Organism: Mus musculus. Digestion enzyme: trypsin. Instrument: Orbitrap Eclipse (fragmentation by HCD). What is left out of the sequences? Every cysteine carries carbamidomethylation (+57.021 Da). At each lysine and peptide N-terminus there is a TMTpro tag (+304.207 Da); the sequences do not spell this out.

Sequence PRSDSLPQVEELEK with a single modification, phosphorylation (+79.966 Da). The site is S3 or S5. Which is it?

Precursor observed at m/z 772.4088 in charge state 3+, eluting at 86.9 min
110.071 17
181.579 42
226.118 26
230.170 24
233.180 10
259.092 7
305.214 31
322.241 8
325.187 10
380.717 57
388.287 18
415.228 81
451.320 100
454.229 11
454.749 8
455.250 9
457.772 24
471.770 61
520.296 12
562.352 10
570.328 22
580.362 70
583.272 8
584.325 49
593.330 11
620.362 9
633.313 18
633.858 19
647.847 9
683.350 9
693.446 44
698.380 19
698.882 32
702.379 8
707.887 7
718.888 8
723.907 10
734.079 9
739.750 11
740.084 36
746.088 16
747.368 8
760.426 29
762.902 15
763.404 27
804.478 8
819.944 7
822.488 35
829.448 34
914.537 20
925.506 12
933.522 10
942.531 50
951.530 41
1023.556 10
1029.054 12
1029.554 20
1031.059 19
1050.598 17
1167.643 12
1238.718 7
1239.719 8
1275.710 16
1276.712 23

The signal assigned to b4^2+ at 380.717 and b4 at 760.426 is compatible with S5 and not with S3. The modification is on S5: PRSDS[+79.9663]LPQVEELEK.

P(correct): 0.99
Ions assigned:
226.118,internal PQ
259.092,internal EE
305.214,intact tag
325.187,internal PQV
380.717,b4^2+
415.228,b5-98^2+
451.320,y1
454.229,internal PQVE
471.770,b6-98^2+
520.296,b7-98^2+
562.352,y2-18
580.362,y2
583.272,internal PQVEE
584.325,b8-98^2+
633.313,b8^2+
633.858,b9-98^2+
693.446,y3
698.380,b10-98^2+
698.882,b10-98^2+ isotope
739.750,precursor-98^3+
747.368,b10^2+
760.426,b4
762.902,b11-98^2+
763.404,b11-98^2+ isotope
804.478,y4-18
822.488,y4
829.448,b5-98
933.522,y5-18
942.531,b6-98
951.530,y5
1050.598,y6
1167.643,b8-98
1275.710,y8
1276.712,y8 isotope